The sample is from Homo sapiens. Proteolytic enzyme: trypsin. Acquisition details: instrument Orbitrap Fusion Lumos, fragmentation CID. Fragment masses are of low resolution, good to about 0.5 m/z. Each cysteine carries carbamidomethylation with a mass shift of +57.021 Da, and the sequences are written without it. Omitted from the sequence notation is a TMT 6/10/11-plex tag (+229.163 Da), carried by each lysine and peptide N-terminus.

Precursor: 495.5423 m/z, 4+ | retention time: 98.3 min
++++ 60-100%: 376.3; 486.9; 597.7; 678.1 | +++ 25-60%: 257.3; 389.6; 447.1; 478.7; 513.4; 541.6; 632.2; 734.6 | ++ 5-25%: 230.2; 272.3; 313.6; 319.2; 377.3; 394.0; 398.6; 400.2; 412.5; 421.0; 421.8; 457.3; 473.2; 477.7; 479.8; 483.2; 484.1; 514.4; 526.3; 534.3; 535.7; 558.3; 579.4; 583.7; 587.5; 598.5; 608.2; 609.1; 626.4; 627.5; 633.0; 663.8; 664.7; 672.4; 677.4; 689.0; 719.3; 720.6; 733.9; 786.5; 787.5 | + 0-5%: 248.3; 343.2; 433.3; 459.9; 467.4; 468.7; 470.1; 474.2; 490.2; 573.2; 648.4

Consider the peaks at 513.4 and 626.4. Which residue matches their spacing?
Difference 113.0, in line with leucine or isoleucine (L/I) (residue mass 113.1).

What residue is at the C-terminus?
K, that is, lysine.

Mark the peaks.
376.3 y1
513.4 y2
257.3 y2++
626.4 y3
786.5 y4
394.0 y4++
412.5 b5++
597.7 b8++
677.4 b9++
733.9 b10++
483.2 b2 or b6-H2O++
377.3 y1 isotope
514.4 y2 isotope
627.5 y3 isotope

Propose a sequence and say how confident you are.
RPLNLCPICLHK - very strong

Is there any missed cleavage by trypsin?
No missed cleavages.